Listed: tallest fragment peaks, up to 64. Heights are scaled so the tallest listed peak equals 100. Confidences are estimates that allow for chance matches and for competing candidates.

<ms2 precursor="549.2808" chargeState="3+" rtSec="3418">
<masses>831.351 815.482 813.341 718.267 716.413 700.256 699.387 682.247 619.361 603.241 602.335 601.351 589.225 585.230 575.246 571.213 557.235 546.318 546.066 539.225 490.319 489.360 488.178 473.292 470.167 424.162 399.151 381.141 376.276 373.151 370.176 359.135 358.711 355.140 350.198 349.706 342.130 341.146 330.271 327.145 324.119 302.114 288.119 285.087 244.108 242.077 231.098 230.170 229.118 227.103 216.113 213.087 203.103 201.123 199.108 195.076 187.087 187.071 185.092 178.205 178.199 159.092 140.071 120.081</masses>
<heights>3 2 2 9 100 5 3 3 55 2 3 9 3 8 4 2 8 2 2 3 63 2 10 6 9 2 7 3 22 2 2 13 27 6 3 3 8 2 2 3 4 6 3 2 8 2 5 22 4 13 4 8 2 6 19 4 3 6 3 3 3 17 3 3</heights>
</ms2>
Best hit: ETEGWDIVPENK(tmt), 0.99
PTMs: a TMT 6/10/11-plex tag on K12 | Formula: C70[13C]4H113N16[15N]O25 | Mass error: +0.5 ppm | Bond coverage: 8 of 11 | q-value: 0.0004 | Precursor neutral mass: 1644.821 Da | Order taken from the database: E1-T2, E3-W5
Matched peaks:
y(4) 716.413
y(2) 490.319
y(3) 619.361
y(4) 2+ 358.711
intact tag 230.170
y(1) 376.276
int(PE-CO) 199.108
Imm-W 159.092
int(PE) 227.103
int(GWD) 359.135
int(EGWD) 488.178
b(6) 718.267
y(3)-H2O 601.351
int(GW) 244.108
b(5)-H2O 585.230
b(3)-H2O 342.130
b(2)-H2O 213.087
b(4)-H2O 399.151
int(DI-CO) 201.123
y(2)-NH3 473.292
int(WD) 302.114
int(EGW-H2O) 355.140
int(EG) 187.071
b(6)-H2O 700.256
b(2) 231.098
int(DI) 229.118
a(5) 575.246
int(GW-CO) 216.113
y(3)-NH3 602.335
y(4)-NH3 699.387
y(4)-H2O 2+ 349.706
y(4)-NH3 2+ 350.198
b(7) 831.351
int(TEG) 288.119
b(5) 603.241
int(EGW) 373.151
int(PEN) 341.146
a(2) 203.103
y(5) 815.482
b(7)-H2O 813.341

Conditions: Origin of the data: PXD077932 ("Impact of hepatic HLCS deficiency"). The sample was obtained from Mus musculus. Protease used: trypsin. MS/MS on Orbitrap Fusion Lumos, fragmentation by HCD.